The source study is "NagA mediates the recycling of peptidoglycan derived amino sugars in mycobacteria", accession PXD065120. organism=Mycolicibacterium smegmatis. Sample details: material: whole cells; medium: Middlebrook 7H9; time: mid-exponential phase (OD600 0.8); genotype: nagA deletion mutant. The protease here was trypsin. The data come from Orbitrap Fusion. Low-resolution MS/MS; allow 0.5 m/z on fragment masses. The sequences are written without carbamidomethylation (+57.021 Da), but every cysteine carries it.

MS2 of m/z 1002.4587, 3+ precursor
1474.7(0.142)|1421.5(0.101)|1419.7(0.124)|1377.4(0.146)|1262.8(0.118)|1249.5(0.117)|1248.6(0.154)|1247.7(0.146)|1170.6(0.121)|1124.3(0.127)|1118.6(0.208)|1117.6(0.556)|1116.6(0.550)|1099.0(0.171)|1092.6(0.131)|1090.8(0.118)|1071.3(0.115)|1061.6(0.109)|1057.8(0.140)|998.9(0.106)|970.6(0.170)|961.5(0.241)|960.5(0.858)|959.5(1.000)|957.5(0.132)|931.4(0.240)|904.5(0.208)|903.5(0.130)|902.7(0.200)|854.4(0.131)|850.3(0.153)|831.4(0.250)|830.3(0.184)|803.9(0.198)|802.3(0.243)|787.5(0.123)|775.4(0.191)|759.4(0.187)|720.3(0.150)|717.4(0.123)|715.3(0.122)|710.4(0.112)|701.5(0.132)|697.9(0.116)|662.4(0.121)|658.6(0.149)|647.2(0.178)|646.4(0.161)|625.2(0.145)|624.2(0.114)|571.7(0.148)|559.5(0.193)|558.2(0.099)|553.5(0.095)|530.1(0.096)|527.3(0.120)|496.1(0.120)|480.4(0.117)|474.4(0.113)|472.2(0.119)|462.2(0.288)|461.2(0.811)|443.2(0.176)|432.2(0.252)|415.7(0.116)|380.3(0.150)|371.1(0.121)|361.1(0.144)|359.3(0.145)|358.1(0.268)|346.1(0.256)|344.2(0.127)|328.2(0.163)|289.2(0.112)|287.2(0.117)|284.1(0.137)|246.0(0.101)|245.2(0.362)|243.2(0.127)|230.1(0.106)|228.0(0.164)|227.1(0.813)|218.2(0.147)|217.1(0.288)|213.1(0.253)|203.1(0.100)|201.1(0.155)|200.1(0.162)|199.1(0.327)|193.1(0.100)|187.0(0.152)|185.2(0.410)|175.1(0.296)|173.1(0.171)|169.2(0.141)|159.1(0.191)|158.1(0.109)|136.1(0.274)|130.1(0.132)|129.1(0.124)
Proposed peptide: RGEGGSAGSAEPFTDIPEMPDEEGLMVAR (prob. 90%)
Chemical formula: C125H197N35O47S2 | Precursor mass error: +0.0 ppm | Explained intensity: 19% | Cleavages seen: 10 of 28 | Species: Mycolicibacterium smegmatis | Order not fixed by the main ion series: R1-S9, P12-D15, I16-E18, P20-D21, G24-A28
Fragment annotation:
129.1 a1
175.1 y1
380.3 b9 2+
415.7 b10 2+
480.4 b11 2+
646.4 y6
710.4 b15 2+
759.4 b9
775.4 y7
830.3 b10
904.5 y8
959.5 b11
1116.6 y10
1124.3 y20 2+
1247.7 y11
1419.7 b15